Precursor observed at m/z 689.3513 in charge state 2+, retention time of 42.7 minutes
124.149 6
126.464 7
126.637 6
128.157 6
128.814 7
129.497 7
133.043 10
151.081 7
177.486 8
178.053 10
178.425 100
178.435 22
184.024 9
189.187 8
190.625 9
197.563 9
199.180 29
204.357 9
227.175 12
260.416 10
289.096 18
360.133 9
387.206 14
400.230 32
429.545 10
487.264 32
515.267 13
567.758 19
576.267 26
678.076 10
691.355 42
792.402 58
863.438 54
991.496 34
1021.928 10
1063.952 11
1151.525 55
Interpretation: LIC[+57.0215]QATGFSPRQ, 99%
Modifications: carbamidomethylation on C3; Mass error: +0.7 ppm; Matched intensity: 62%; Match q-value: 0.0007; Precursor neutral mass: 1376.688 Da; Peptide ends: one end was not made by the enzyme; Order not fixed by the main ion series: G7-F8, P10-Q12
Ions assigned: y3 = 400.230, y4 = 487.264, y6 = 691.355, y7 = 792.402, y8 = 863.438, y9 = 991.496, y10 = 1151.525, y10(2+) = 576.267, b2 = 227.175, b3 = 387.206, b4 = 515.267, y10-NH3(2+) = 567.758, a2 = 199.180, C[+57.0215]Q internal = 289.096, C[+57.0215]QA internal = 360.133, Imm-C(cam) = 133.043

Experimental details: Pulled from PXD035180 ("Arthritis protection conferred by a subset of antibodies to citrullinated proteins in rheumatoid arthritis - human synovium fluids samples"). Sample source (organism): Homo sapiens. Conditions of this sample: material: synovial fluid, immunoprecipitated; clinical group: rheumatoid arthritis. Enzyme used for proteolysis: trypsin. The peptide ions were fragmented by HCD; the mass spectrometer was Orbitrap Fusion Lumos.